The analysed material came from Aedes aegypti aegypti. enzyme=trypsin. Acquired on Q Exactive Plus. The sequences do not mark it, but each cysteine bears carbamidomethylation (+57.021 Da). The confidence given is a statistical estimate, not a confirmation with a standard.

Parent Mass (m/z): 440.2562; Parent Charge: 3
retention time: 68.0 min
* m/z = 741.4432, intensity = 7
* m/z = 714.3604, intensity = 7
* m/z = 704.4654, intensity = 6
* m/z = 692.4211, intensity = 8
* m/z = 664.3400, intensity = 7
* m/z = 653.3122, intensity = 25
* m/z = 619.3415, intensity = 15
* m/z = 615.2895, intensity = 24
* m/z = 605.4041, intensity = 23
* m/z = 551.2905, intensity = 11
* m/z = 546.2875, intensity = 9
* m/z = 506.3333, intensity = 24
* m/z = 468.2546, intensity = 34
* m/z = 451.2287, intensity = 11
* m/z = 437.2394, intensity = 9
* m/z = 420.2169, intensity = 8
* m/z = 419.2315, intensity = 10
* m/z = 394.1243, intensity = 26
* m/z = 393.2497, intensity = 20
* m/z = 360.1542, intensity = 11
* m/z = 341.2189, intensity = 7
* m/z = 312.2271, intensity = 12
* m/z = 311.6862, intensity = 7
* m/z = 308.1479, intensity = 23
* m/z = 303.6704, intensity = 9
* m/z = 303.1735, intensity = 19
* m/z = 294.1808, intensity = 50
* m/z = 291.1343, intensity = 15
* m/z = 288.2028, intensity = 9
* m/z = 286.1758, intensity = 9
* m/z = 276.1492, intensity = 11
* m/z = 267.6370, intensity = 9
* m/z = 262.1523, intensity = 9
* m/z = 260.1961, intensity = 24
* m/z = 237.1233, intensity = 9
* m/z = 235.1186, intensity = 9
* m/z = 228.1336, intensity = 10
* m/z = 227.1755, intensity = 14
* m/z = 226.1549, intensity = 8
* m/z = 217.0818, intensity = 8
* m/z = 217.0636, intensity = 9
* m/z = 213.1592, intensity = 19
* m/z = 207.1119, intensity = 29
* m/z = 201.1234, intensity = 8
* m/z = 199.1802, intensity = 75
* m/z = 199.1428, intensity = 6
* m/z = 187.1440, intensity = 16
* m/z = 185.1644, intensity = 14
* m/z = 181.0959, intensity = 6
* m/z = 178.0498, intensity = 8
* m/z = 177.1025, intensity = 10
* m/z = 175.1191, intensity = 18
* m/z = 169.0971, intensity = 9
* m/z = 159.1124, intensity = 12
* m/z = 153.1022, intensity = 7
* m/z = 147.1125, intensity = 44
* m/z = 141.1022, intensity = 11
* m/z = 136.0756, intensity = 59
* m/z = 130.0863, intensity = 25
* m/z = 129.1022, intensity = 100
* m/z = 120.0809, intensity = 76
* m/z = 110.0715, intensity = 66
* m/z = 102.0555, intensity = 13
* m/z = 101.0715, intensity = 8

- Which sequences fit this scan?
  #1 KPAGNM(+15.99)VVLVFK, probability 99%

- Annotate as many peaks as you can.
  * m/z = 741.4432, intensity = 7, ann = ?
* m/z = 714.3604, intensity = 7, ann = b7
* m/z = 704.4654, intensity = 6, ann = y6
* m/z = 692.4211, intensity = 8, ann = ?
* m/z = 664.3400, intensity = 7, ann = ?
* m/z = 653.3122, intensity = 25, ann = ?
* m/z = 619.3415, intensity = 15, ann = ?
* m/z = 615.2895, intensity = 24, ann = b6
* m/z = 605.4041, intensity = 23, ann = y5
* m/z = 551.2905, intensity = 11, ann = b6-CH4SO
* m/z = 546.2875, intensity = 9, ann = ?
* m/z = 506.3333, intensity = 24, ann = y4
* m/z = 468.2546, intensity = 34, ann = b5
* m/z = 451.2287, intensity = 11, ann = b5-NH3
* m/z = 437.2394, intensity = 9, ann = ?
* m/z = 420.2169, intensity = 8, ann = ?
* m/z = 419.2315, intensity = 10, ann = ?
* m/z = 394.1243, intensity = 26, ann = ?
* m/z = 393.2497, intensity = 20, ann = y3
* m/z = 360.1542, intensity = 11, ann = ?
* m/z = 341.2189, intensity = 7, ann = ?
* m/z = 312.2271, intensity = 12, ann = internal VVL
* m/z = 311.6862, intensity = 7, ann = ?
* m/z = 308.1479, intensity = 23, ann = b6++
* m/z = 303.6704, intensity = 9, ann = ?
* m/z = 303.1735, intensity = 19, ann = ?
* m/z = 294.1808, intensity = 50, ann = y2
* m/z = 291.1343, intensity = 15, ann = ?
* m/z = 288.2028, intensity = 9, ann = ?
* m/z = 286.1758, intensity = 9, ann = ?
* m/z = 276.1492, intensity = 11, ann = ?
* m/z = 267.6370, intensity = 9, ann = ?
* m/z = 262.1523, intensity = 9, ann = ?
* m/z = 260.1961, intensity = 24, ann = ?
* m/z = 237.1233, intensity = 9, ann = ?
* m/z = 235.1186, intensity = 9, ann = ?
* m/z = 228.1336, intensity = 10, ann = ?
* m/z = 227.1755, intensity = 14, ann = ?
* m/z = 226.1549, intensity = 8, ann = b2
* m/z = 217.0818, intensity = 8, ann = ?
* m/z = 217.0636, intensity = 9, ann = ?
* m/z = 213.1592, intensity = 19, ann = ?
* m/z = 207.1119, intensity = 29, ann = ?
* m/z = 201.1234, intensity = 8, ann = ?
* m/z = 199.1802, intensity = 75, ann = ?
* m/z = 199.1428, intensity = 6, ann = ?
* m/z = 187.1440, intensity = 16, ann = ?
* m/z = 185.1644, intensity = 14, ann = ?
* m/z = 181.0959, intensity = 6, ann = ?
* m/z = 178.0498, intensity = 8, ann = ?
* m/z = 177.1025, intensity = 10, ann = ?
* m/z = 175.1191, intensity = 18, ann = ?
* m/z = 169.0971, intensity = 9, ann = b4-NH3++
* m/z = 159.1124, intensity = 12, ann = ?
* m/z = 153.1022, intensity = 7, ann = ?
* m/z = 147.1125, intensity = 44, ann = y1
* m/z = 141.1022, intensity = 11, ann = ?
* m/z = 136.0756, intensity = 59, ann = ?
* m/z = 130.0863, intensity = 25, ann = y1-NH3
* m/z = 129.1022, intensity = 100, ann = y1-H2O
* m/z = 120.0809, intensity = 76, ann = imm. F
* m/z = 110.0715, intensity = 66, ann = ?
* m/z = 102.0555, intensity = 13, ann = ?
* m/z = 101.0715, intensity = 8, ann = ?

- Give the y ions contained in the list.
  y1, y2, y3, y4, y5 and y6.